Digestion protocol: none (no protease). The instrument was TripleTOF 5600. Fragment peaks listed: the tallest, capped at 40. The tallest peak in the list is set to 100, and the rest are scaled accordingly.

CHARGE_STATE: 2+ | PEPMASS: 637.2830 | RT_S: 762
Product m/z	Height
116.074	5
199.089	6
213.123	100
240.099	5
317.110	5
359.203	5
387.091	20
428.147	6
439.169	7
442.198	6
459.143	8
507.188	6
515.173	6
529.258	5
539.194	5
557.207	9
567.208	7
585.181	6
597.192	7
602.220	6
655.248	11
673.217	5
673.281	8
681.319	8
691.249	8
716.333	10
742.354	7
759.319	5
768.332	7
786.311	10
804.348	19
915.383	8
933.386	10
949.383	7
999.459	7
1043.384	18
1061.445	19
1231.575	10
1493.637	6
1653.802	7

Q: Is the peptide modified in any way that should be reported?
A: No, there is none to report.

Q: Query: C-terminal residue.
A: The residue is proline (P).

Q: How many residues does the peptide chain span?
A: Residues: 12.

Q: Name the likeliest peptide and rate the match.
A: DNSESSAIEQPP [99%]

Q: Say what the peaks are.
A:
  116.074 y1
  213.123 y2
  317.110 b3
  691.249 b7
  804.348 b8
  933.386 b9
  1061.445 b10
  428.147 b4-H2O
  515.173 b5-H2O
  602.220 b6-H2O
  673.217 b7-H2O
  786.311 b8-H2O
  915.383 b9-H2O

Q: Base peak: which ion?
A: m/z 213.123 represents y2, namely the last 2 residues (PP), charge 1+.